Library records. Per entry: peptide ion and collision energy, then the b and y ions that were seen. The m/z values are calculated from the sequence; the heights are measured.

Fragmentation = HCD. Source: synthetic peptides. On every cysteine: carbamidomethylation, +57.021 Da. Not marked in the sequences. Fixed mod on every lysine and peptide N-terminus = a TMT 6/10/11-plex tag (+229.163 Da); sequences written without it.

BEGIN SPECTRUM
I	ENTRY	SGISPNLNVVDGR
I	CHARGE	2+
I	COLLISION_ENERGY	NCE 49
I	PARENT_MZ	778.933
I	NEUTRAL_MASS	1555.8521
mass       Int.       ion
================================
175.119    0.19       y1
232.140    1.00       y2
317.202    0.57       b1
347.167    0.05       y3
374.224    0.41       b2
446.236    0.02       y4
487.308    0.27       b3
545.304    0.02       y5
574.340    0.32       b4
659.347    0.02       y6
772.431    0.01       y7
785.435    0.20       b6
898.520    0.02       b7
983.527    0.02       y9
1012.562   0.03       b8
END SPECTRUM

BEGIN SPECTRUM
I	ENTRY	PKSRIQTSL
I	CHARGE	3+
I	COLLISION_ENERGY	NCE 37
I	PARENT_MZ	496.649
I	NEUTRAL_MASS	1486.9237
mass       Int.       ion
================================
132.102    0.82       y1
219.134    1.00       y2
320.182    0.07       y3
342.744    0.14       b2²⁺
386.260    0.19       b3²⁺
464.311    0.19       b4²⁺
520.853    0.51       b5²⁺
584.882    0.91       b6²⁺
635.406    0.42       b7²⁺
678.922    0.33       b8²⁺
END SPECTRUM

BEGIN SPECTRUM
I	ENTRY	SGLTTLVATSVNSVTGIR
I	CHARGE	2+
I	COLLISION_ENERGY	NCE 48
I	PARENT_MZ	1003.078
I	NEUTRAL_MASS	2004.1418
mass       Int.       ion
================================
175.119    0.98       y1
288.203    0.09       y2
317.202    0.74       b1
345.224    0.14       y3
374.224    1.00       b2
446.272    0.14       y4
487.308    0.72       b3
545.341    0.14       y5
588.355    0.58       b4
689.403    0.80       b5
746.416    0.06       y7
802.487    0.63       b6
901.556    0.24       b7
932.516    0.08       y9
972.593    0.07       b8
1104.601   0.07       y11
END SPECTRUM

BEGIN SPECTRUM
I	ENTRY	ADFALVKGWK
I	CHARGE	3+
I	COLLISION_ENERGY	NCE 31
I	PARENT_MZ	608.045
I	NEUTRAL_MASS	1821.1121
mass       Int.       ion
================================
301.207    0.11       b1
376.276    0.19       y1
416.234    0.67       b2
488.821    0.32       y4²⁺
538.355    0.18       y5²⁺
562.355    0.10       y2
563.303    0.08       b3
594.897    0.18       y6²⁺
619.377    0.40       y3
630.416    0.19       y7²⁺
630.889    0.21       b8²⁺
634.340    0.18       b4
703.950    1.00       y8²⁺
723.929    0.14       b9²⁺
747.424    0.23       b5
761.463    0.35       y9²⁺
846.492    0.18       b6
976.634    0.13       y4
1075.703   0.03       y5
END SPECTRUM

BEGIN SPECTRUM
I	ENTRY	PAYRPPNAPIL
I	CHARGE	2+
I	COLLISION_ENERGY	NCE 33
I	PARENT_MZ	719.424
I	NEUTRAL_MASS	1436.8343
mass       Int.       ion
================================
132.102    0.02       y1
245.186    0.08       y2
342.239    0.50       y3
398.260    0.23       b2
413.276    0.09       y4
513.290    0.30       b7²⁺
548.809    0.55       b8²⁺
561.323    0.15       b3
597.335    0.48       b9²⁺
653.877    1.00       b10²⁺
717.424    0.38       b4
721.424    0.59       y7
877.525    0.10       y8
1025.573   0.06       b7
1040.589   0.19       y9
1096.610   0.23       b8
1111.626   0.14       y10
END SPECTRUM

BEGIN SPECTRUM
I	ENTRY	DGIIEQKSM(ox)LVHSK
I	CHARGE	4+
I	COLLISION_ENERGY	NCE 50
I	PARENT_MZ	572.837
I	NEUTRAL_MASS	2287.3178
mass       Int.       ion
================================
300.687    0.13       y3²⁺
345.197    0.24       b1
350.221    0.02       y4²⁺
376.276    0.70       y1
402.219    0.46       b2
463.308    0.95       y2
515.303    1.00       b3
600.367    0.36       y3
621.877    0.24       b7²⁺
628.387    0.40       b4
665.393    0.30       b8²⁺
699.435    0.07       y4
757.429    0.27       b5
885.488    0.12       b6
END SPECTRUM

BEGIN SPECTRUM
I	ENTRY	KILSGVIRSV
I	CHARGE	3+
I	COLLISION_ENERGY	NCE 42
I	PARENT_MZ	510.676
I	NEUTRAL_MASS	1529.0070
mass       Int.       ion
================================
118.086    0.06       y1
205.118    0.12       y2
294.218    0.44       b1²⁺
350.760    0.32       b2²⁺
361.219    0.05       y3
407.302    0.22       b3²⁺
450.818    0.21       b4²⁺
474.303    0.06       y4
479.328    1.00       b5²⁺
528.863    0.71       b6²⁺
573.372    0.02       y5
585.405    0.22       b7²⁺
587.428    0.06       b1
630.393    0.12       y6
663.455    0.01       b8²⁺
700.512    0.02       b2
717.425    0.31       y7
830.509    0.19       y8
943.594    0.14       y9
957.650    0.05       b5
1056.718   0.03       b6
END SPECTRUM

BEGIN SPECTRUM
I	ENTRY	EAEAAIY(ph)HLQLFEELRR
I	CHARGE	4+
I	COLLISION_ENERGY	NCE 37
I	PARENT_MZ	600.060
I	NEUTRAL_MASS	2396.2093
mass       Int.       ion
================================
175.119    0.43       y1
222.656    0.19       y3²⁺
287.177    0.06       y4²⁺
331.220    0.07       y2
359.213    0.11       b1
425.233    0.09       y6²⁺
430.250    0.20       b2
444.304    0.04       y3
447.586    0.20       y10³⁺
481.775    0.09       y7²⁺
528.596    0.26       y11³⁺
545.804    0.27       y8²⁺
559.292    0.53       b3
566.291    0.19       y12³⁺
573.347    0.19       y4
589.970    0.09       y13³⁺
597.773    0.05       b8²⁺
602.346    0.79       y9²⁺
630.330    0.79       b4
654.315    0.06       b9²⁺
670.875    0.55       y10²⁺
701.367    1.00       b5
718.345    0.11       b10²⁺
792.390    0.31       y11²⁺
814.451    0.27       b6
848.932    0.11       y12²⁺
884.451    0.05       y13²⁺
1057.480   0.13       b7
END SPECTRUM

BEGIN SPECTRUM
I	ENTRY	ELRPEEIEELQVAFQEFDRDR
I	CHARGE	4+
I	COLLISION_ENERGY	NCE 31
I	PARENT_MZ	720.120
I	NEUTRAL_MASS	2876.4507
mass       Int.       ion
================================
175.119    0.67       y1
223.627    1.00       y3²⁺
677.856    0.33       b9²⁺
798.428    0.67       b11²⁺
883.480    0.33       b13²⁺
901.787    1.00       b20³⁺
1216.613   0.33       b18²⁺
END SPECTRUM

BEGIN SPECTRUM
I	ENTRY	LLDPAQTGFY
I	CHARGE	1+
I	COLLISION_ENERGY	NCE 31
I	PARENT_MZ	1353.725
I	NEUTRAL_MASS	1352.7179
mass       Int.       ion
================================
343.254    0.13       b1
456.338    0.12       b2
571.365    1.00       b3
668.418    0.03       b4
739.455    0.08       b5
783.367    0.04       y7
867.514    0.10       b6
968.561    0.04       b7
1025.583   0.03       b8
1172.651   0.03       b9
END SPECTRUM

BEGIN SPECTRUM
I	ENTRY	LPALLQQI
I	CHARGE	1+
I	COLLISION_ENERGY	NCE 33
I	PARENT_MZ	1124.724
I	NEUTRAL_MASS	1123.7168
mass       Int.       ion
================================
132.102    0.01       y1
260.160    0.05       y2
343.254    1.00       b1
388.219    0.06       y3
440.307    0.08       b2
501.303    0.02       y4
511.344    0.49       b3
614.387    0.01       y5
624.428    0.76       b4
737.512    0.52       b5
782.477    0.27       y7
865.571    0.37       b6
993.629    0.17       b7
END SPECTRUM